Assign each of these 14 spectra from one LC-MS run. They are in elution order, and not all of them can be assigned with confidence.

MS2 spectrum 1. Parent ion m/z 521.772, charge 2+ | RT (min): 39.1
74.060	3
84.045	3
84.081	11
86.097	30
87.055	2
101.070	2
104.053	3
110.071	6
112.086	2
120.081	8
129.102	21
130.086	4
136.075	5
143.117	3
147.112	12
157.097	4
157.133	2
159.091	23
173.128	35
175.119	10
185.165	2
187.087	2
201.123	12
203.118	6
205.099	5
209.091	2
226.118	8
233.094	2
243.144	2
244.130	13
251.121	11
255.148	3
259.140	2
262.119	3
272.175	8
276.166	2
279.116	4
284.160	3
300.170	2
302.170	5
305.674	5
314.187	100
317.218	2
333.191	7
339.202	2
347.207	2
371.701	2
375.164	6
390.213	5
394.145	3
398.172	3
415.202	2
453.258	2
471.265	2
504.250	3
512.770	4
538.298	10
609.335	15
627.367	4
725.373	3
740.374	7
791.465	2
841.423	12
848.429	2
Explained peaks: 74.06 imm(T), 86.10 imm(L/I), 104.05 imm(M), 112.09 imm(R-NH3), 136.08 imm(Y), 173.13 a2+, 175.12 y1+, 201.12 b2+, 259.14 y2-NH3+, 276.17 y2+, 284.16 b3-H2O+, 302.17 b3+, 415.20 b4-H2O+, 504.25 b5+, 538.30 y4+, 609.34 y5+, 740.37 y6+, 841.42 y7+
Best hit: SLTMAYVTR at M+1 [99%]
PTMs: none | Cleavages seen: 6 of 8 | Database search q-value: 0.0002 | Measured neutral mass: 1041.529 Da (M+1 peak)

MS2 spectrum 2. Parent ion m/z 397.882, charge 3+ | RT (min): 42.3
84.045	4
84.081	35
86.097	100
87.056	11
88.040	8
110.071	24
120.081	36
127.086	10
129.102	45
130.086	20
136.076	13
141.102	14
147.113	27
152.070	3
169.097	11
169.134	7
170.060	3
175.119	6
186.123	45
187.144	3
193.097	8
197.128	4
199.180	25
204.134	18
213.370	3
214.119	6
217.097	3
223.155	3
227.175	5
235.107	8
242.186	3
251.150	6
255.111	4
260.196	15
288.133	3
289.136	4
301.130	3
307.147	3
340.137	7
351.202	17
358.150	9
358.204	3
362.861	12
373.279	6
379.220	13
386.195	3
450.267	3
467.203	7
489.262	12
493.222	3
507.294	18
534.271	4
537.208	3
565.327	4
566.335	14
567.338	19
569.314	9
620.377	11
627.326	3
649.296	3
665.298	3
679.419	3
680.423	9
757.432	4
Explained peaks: 84.08 imm(K-NH3), 86.10 imm(L/I), 87.06 a1+, 110.07 imm(H), 120.08 imm(F), 129.10 y1-H2O+, 130.09 y1-NH3+, 136.08 imm(Y), 147.11 y1+, 186.12 a2+, 204.13 y2+, 214.12 b2+, 223.16 int. HL-CO, 251.15 int. HL, 301.13 int. YH, 351.20 y3+, 358.15 int. GYH, 379.22 y7++, 450.27 y4+, 489.26 y9++, 507.29 y5+, 620.38 y6+, 757.43 y7+
Best hit: NVGYHLGVFGK at M+1 [99%]
PTMs: none | Cleavages seen: 8 of 10 | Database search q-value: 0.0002 | Measured neutral mass: 1190.624 Da (M+1 peak)

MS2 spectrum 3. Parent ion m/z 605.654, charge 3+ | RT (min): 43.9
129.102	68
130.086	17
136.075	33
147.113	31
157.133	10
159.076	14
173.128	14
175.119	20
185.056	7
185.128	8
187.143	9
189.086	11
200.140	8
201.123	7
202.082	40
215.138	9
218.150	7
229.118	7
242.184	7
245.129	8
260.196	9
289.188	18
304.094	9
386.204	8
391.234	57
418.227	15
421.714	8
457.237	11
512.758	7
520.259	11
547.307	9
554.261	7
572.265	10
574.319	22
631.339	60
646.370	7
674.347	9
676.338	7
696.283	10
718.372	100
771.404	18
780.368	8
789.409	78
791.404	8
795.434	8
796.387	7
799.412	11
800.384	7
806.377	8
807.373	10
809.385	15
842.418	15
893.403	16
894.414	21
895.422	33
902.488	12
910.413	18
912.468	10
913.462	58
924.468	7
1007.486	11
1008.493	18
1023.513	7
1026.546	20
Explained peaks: 129.10 y1-H2O+, 130.09 y1-NH3+, 147.11 y1+, 157.13 int. AL-CO, 159.08 int. AS, 185.13 int. AL, 200.14 y2-H2O+, 201.12 y2-NH3+, 202.08 int. SGG, 218.15 y2+, 229.12 int. Q[Deamidated]V, 242.18 b2+, 289.19 y3+, 386.20 y9-H2O++, 418.23 y4+, 421.71 b7++, 457.24 b8++, 574.32 y6+, 631.34 y7+, 718.37 y8+, 771.40 y9-H2O+, 789.41 y9+, 799.41 b16++, 842.42 b7+, 902.49 y10+, 913.46 b8+, 1026.55 b9+
Best hit: LKQQ[Deamidated]VEDALASGGVEAAK [55%]; alternatively LKQ[Deamidated]QVEDALASGGVEAAK [40%]
Measured neutral mass: 1813.940 Da

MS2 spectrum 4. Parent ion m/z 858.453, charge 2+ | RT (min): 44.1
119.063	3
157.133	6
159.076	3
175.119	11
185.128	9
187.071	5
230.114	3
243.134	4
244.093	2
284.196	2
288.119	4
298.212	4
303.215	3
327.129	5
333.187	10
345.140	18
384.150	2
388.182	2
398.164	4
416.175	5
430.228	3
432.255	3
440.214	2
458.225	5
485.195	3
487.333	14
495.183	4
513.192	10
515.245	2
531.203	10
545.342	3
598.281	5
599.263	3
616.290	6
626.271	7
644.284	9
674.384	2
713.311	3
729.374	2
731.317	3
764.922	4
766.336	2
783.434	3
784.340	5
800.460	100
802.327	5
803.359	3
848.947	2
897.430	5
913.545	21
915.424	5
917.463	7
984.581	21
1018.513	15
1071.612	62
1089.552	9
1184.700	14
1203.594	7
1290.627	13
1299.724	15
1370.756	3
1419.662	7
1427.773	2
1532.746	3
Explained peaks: 157.13 int. AI-CO, 159.08 a2+, 175.12 y1+, 185.13 int. AI, 187.07 b2+, 230.11 int. TGA, 244.09 int. GAD, 288.12 b3+, 303.22 y2+, 327.13 b4-H2O+, 345.14 b4+, 388.18 a5+, 398.16 b5-H2O+, 416.18 b5+, 487.33 y4+, 513.19 b6-H2O+, 531.20 b6+, 616.29 a7+, 626.27 b7-H2O+, 644.28 b7+, 713.31 b8-H2O+, 731.32 b8+, 764.92 y15++, 783.43 y7-NH3+, 784.34 b9-H2O+, 800.46 y7+, 848.95 prec-H2O++, 897.43 b10-H2O+, 913.55 y8+, 984.58 y9+, 1071.61 y10+, 1184.70 y11+, 1299.72 y12+, 1370.76 y13+, 1427.77 y14+
Best hit: GETGADISAIPTDAIKR at M+1 [99%]
PTMs: none | Cleavages seen: 12 of 16 | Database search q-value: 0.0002 | Measured neutral mass: 1714.891 Da (M+1 peak)

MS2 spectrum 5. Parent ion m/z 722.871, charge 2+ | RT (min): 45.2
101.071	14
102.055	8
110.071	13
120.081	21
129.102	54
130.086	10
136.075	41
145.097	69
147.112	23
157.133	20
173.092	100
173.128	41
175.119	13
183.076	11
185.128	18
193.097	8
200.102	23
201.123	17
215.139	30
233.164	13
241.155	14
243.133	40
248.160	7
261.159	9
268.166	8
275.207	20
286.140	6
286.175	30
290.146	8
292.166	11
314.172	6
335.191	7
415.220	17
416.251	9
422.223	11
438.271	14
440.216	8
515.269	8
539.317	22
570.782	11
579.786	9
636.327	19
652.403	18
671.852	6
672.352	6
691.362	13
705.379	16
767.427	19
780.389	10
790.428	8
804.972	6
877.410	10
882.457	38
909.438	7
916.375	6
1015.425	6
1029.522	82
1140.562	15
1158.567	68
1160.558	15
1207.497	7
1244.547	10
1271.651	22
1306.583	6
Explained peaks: 102.06 imm(E), 120.08 imm(F), 129.10 y1-H2O+, 130.09 y1-NH3+, 136.08 imm(Y), 145.10 a2+, 147.11 y1+, 157.13 int. AI-CO, 173.09 b2+, 185.13 int. AI, 215.14 int. IT, 243.13 int. IE, 268.17 b3-H2O+, 275.21 y2+, 286.18 b3+, 292.17 int. YK, 314.17 int. AIE, 415.22 b4+, 438.27 y3+, 515.27 y8++, 539.32 y4+, 570.78 y9-H2O++, 579.79 y9++, 636.33 y10++, 652.40 y5+, 671.85 y11++, 672.35 y11++ M+1, 767.43 y6+, 882.46 y7+, 1029.52 y8+, 1140.56 y9-H2O+, 1158.57 y9+, 1271.65 y10+
Best hit: TAIEFDDITYKK at M+1 [99%]
PTMs: none | Cleavages seen: 11 of 11 | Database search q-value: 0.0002 | Measured neutral mass: 1443.727 Da (M+1 peak)

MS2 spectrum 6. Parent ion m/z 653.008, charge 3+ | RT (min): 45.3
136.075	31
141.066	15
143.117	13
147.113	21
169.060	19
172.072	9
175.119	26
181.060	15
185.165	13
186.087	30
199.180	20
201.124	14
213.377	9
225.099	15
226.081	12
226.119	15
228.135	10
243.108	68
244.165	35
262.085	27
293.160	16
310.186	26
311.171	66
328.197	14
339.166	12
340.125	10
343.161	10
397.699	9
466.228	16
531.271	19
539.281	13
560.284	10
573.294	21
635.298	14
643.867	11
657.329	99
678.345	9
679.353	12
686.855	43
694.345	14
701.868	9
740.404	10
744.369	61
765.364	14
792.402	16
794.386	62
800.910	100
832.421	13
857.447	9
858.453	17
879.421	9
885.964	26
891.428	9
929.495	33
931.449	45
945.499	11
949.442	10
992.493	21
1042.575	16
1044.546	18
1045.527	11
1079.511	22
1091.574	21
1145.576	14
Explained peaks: 169.06 b2-NH3+, 172.07 int. NG, 175.12 y1+, 186.09 b2+, 225.10 b3-H2O+, 226.08 b3-NH3+, 228.14 int. NL, 243.11 b3+, 339.17 b4-NH3+, 343.16 int. LDN, 397.70 y7++, 466.23 y8++, 560.28 y5+, 573.29 y10++, 657.33 y6+, 678.35 y12-NH3++, 686.86 y12++, 744.37 y13++, 792.40 y14-NH3++, 794.39 y7+, 800.91 y14++, 857.45 y15++, 885.96 y16++, 931.45 y8+, 1145.58 y10+
Best hit: ANGILDNLTLHHPNEAAR at M+1 [99%]
PTMs: none | Cleavages seen: 11 of 17 | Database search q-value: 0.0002 | Measured neutral mass: 1956.002 Da (M+1 peak)

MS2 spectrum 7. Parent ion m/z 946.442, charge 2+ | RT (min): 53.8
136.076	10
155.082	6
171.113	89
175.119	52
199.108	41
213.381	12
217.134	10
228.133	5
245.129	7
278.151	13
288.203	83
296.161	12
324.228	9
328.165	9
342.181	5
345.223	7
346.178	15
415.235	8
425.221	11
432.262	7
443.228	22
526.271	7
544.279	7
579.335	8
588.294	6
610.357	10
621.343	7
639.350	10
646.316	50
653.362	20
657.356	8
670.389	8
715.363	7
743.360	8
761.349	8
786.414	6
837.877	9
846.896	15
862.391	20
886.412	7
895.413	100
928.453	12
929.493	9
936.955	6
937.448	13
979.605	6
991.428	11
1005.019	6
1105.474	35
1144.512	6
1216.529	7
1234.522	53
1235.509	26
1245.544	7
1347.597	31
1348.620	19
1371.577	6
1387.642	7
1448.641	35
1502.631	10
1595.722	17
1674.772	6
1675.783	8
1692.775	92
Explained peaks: 171.11 a2+, 175.12 y1+, 199.11 b2+, 217.13 int. PF-CO, 245.13 int. PF, 278.15 b3-H2O+, 288.20 y2+, 296.16 b3+, 328.17 int. PFT-H2O, 342.18 int. PPF, 346.18 int. PFT, 415.24 a4+, 425.22 b4-H2O+, 443.23 b4+, 526.27 b5-H2O+, 544.28 b5+, 639.35 b6-H2O+, 646.32 y6+, 657.36 b6+, 761.35 y7+, 786.41 b7+, 837.88 y15-H2O++, 846.90 y15++, 862.39 y8+, 886.41 y16-H2O++, 895.41 y16++, 991.43 y9+, 1105.47 y10+, 1216.53 y11-H2O+, 1234.52 y11+, 1245.54 b11+, 1347.60 y12+, 1448.64 y13+, 1595.72 y14+, 1674.77 y15-H2O+, 1675.78 y15-H2O+ M+1, 1692.78 y15+
Best hit: TPPFTIENETDGGEDLR at M+1 [99%]
PTMs: none | Cleavages seen: 13 of 16 | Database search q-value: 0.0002 | Measured neutral mass: 1890.869 Da (M+1 peak)

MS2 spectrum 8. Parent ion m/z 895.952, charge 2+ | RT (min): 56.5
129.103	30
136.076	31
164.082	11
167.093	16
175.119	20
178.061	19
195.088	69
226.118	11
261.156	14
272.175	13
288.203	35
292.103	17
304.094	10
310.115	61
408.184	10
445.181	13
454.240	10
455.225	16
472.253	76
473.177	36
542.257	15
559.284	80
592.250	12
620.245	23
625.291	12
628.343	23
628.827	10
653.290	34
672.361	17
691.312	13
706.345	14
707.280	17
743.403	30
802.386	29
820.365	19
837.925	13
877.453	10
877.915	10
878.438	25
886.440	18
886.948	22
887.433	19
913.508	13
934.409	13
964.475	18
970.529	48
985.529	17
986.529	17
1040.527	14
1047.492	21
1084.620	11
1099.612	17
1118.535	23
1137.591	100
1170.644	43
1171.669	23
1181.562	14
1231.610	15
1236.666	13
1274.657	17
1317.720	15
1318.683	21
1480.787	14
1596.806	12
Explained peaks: 129.10 y1-H2O+, 136.08 imm(Y), 167.09 a2+, 195.09 b2+, 261.16 y2+, 292.10 b3-H2O+, 310.12 b3+, 445.18 a4+, 454.24 y4-H2O+, 455.23 y4-NH3+, 472.25 y4+, 473.18 b4+, 542.26 y5-NH3+, 559.28 y5+, 592.25 a5+, 620.25 b5+, 672.36 y6+, 707.28 b6+, 743.40 y7+, 820.37 b7+, 886.44 prec-H2O++, 886.95 prec-NH3++, 913.51 y9+, 934.41 b9+, 970.53 y10+, 1047.49 b10+, 1118.54 b11+, 1170.64 y12+, 1231.61 b12+, 1317.72 y13+, 1480.79 y14+
Best hit: GHDYFSLGGIAISPNNK at M+1 [99%]
PTMs: none | Cleavages seen: 13 of 16 | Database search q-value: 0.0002 | Measured neutral mass: 1789.889 Da (M+1 peak)

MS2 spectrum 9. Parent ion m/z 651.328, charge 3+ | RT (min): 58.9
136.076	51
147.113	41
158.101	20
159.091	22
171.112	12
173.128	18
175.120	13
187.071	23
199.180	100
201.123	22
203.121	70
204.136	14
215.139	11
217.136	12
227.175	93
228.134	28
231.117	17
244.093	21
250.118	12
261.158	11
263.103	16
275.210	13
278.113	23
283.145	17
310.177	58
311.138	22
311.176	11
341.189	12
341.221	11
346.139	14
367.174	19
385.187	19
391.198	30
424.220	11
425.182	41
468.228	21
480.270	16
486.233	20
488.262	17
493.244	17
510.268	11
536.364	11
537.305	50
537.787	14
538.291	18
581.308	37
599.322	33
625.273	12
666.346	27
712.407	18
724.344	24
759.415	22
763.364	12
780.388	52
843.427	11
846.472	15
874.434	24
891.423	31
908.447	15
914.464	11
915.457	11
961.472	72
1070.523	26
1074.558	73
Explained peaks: 136.08 imm(Y), 147.11 y1+, 159.09 imm(W), 171.11 a2+, 228.13 int. GGI, 244.09 int. GGE, 310.18 y2+, 367.17 b3-H2O+, 385.19 b3+, 391.20 int. GGIY, 468.23 b4-H2O+, 486.23 b4+, 537.31 y5+, 581.31 b5-H2O+, 599.32 b5+, 666.35 y6+, 712.41 b6+, 763.36 y7-NH3+, 780.39 y7+, 891.42 y8-NH3+, 908.45 y8+
Best hit: TPWTIISGGEQNEGGIYK at M+2 [99%]
PTMs: none | Cleavages seen: 10 of 17 | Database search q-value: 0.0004 | Measured neutral mass: 1950.962 Da (M+2 peak)

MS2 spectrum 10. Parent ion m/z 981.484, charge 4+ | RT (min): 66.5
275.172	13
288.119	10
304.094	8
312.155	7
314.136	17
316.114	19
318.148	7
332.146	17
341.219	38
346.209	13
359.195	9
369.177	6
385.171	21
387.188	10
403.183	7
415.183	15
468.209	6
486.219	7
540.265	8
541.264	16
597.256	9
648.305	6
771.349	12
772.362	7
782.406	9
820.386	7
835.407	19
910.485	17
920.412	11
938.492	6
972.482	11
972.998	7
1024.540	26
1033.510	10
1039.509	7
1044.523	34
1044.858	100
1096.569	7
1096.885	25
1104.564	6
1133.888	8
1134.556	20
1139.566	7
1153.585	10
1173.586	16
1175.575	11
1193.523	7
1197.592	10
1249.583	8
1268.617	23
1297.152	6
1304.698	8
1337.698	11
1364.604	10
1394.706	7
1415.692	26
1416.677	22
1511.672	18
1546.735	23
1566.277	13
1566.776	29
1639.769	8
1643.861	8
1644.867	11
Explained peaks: 275.17 y3+, 288.12 int. TEG, 312.16 int. PVD, 314.14 b3-H2O+, 332.15 b3+, 346.21 y4+, 385.17 b4-H2O+, 387.19 int. TEGV, 403.18 b4+, 486.22 b5-H2O+, 540.27 int. PVDLD, 541.26 int. PVDLD M+1, 771.35 b8-H2O+, 820.39 y15++, 920.41 y9+, 1033.51 y10+, 1039.51 b21-H2O++, 1044.86 y30+++, 1096.89 y32+++, 1134.56 y11+, 1173.59 y34+++, 1175.58 y23++, 1249.58 y12+, 1297.15 y25++, 1364.60 y13+, 1511.67 y14+, 1566.78 y30++, 1639.77 y15+
Best hit: TETATEGVPVDLDN[Deamidated]KGVGPITSVKFDDTINEEMAAAGK at M+2 [55%]; alternatively TETATEGVPVDLDNKGVGPITSVKFDDTINEEMAAAGK at M+3 [35%]
Measured neutral mass: 3921.907 Da (M+2 peak)

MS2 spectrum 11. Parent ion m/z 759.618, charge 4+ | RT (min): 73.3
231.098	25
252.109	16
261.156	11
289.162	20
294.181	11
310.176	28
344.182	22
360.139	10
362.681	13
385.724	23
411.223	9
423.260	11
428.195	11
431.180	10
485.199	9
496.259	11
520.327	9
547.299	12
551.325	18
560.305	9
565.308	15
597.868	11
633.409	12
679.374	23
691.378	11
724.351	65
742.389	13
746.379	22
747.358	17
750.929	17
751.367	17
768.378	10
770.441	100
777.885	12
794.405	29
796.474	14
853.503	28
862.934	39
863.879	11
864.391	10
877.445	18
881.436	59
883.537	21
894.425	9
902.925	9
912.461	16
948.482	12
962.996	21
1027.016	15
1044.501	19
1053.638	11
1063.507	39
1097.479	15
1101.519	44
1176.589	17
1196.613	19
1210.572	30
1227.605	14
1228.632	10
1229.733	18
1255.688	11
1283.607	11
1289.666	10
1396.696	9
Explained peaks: 294.18 y2+, 362.68 y6++, 496.26 y4+, 520.33 b5+, 633.41 b6+, 724.35 y6+, 796.47 b7+, 853.50 b8+, 1196.61 b11+
Best hit: LVLHGLYGPMDIMGNHYDGQVPMMAFK at M+1 [65%]; alternatively LVLHGLYGPMDIMGN[Deamidated]HYDGQVPMMAFK [20%]
Measured neutral mass: 3034.443 Da (M+1 peak)

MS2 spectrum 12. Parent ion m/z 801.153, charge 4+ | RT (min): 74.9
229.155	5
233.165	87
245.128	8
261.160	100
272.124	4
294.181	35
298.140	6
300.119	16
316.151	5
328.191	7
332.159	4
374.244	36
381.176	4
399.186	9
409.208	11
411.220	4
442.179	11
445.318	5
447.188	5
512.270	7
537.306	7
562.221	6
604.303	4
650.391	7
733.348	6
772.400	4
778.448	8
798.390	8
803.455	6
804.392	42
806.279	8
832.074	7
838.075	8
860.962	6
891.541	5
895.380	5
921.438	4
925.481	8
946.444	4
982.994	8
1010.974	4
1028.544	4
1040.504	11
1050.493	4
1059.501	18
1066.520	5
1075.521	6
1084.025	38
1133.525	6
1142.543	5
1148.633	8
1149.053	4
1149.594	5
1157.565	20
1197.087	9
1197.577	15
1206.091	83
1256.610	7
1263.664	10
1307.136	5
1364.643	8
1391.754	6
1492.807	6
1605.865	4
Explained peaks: 233.17 a2+, 245.13 int. PF, 261.16 b2+, 294.18 y2+, 298.14 int. VDT-H2O, 316.15 int. VDT, 332.16 int. PFS, 374.24 b3+, 409.21 y3+, 447.19 int. PFSD, 537.31 y4+, 650.39 y5+, 778.45 y6+, 803.46 y13++, 804.39 y20+++, 838.08 y21+++, 860.96 y14++, 891.54 y7+, 925.48 y15++, 982.99 y16++, 1040.50 y17++, 1075.52 y18-NH3++, 1084.03 y18++, 1148.63 y9+, 1149.05 y19-NH3++, 1157.57 y19++, 1197.09 y20-H2O++, 1197.58 y20-NH3++, 1206.09 y20++, 1256.61 y21++, 1263.66 y10+, 1307.14 y22++, 1364.64 y23++, 1391.75 y11+, 1492.81 y12+
Best hit: LFLVDTTPFSDDEDLTKDEQLQLKDFK at M+1 [99%]
PTMs: none | Cleavages seen: 23 of 26 | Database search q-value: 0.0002 | Measured neutral mass: 3200.583 Da (M+1 peak)

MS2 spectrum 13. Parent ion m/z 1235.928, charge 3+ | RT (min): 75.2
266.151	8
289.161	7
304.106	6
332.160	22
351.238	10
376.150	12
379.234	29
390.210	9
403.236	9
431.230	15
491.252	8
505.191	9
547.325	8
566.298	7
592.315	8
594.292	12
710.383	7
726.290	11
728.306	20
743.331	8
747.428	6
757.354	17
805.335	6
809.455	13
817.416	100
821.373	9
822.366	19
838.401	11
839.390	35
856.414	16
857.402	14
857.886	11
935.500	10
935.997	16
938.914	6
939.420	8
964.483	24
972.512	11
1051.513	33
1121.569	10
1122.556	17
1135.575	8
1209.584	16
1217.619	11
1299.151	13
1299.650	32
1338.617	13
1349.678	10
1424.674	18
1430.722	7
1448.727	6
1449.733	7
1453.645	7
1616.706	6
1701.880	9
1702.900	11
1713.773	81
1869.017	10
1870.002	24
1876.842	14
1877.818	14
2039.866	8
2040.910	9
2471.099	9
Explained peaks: 266.15 int. PPA, 289.16 y3+, 332.16 int. PAY, 376.15 int. PYD, 379.23 int. LPPA, 390.21 y4+, 431.23 int. PAYV, 491.25 y5+, 505.19 int. PYDE, 547.33 int. PPAIPA, 592.32 y6+, 594.29 int. PAYVY, 743.33 b7+, 757.35 int. PAYVYY, 817.42 y8+, 838.40 b8-H2O+, 839.39 b8-NH3+, 856.41 b8+, 857.40 y16++, 938.91 y17++, 939.42 y17++ M+1, 964.48 y9+, 1051.51 y10+, 1121.57 b11+, 1122.56 y11+, 1209.58 y12+, 1217.62 b12-NH3+, 1338.62 y13+, 1424.67 y26++, 1453.65 y14+, 1616.71 y15+, 1713.77 y16+, 1876.84 y17+, 2039.87 y18+
Best hit: NNTGLNELPPAIPAYVYYPYDESASFPQTTTGGR at M+2 [99%]
PTMs: none | Cleavages seen: 18 of 33 | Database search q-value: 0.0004 | Measured neutral mass: 3704.762 Da (M+2 peak)

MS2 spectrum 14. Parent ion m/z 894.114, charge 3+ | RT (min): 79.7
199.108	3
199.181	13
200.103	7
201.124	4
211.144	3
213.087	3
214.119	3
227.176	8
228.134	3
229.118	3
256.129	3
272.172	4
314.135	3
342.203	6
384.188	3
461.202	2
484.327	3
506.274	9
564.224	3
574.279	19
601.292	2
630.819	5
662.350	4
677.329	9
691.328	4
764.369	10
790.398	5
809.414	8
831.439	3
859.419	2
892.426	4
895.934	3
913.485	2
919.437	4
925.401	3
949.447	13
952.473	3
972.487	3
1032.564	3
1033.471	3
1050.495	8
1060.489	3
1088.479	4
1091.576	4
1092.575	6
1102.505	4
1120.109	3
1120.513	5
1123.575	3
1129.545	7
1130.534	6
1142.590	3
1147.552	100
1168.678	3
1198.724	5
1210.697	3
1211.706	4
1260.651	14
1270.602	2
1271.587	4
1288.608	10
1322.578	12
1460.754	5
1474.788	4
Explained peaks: 199.11 int. PT, 199.18 a2+, 201.12 int. SI, 211.14 int. LP, 227.18 b2+, 229.12 int. ID, 256.13 int. PTG, 342.20 b3+, 384.19 int. PTGQ, 506.27 y4+, 574.28 y11++, 630.82 y12++, 677.33 y6+, 691.33 b6+, 764.37 y7+, 790.40 b7+, 892.43 y8+, 919.44 b8+, 949.45 y9+, 1050.50 y10+, 1102.51 b10-H2O+, 1120.51 b10+, 1129.55 y11-H2O+, 1130.53 y11-NH3+, 1147.55 y11+, 1288.61 b12-H2O+, 1460.75 y14+
Best hit: IIDFSDVENSVSILPTGQSGNPFSR at M+1 [99%]
PTMs: none | Cleavages seen: 15 of 24 | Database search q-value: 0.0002 | Measured neutral mass: 2679.320 Da (M+1 peak)

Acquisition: Origin (species): Maribacter sp. MAR_2009_72. The sample: strain: MAR_2009_72 (DSM 29384); material: cells; medium: HaHa_100V with 0.3 g/L casamino acids; treatment: galactose; dose: 2 g/L; time: harvest at OD600 0.25. The proteins were cleaved with trypsin. Instrument: Q Exactive HF (fragmentation by HCD).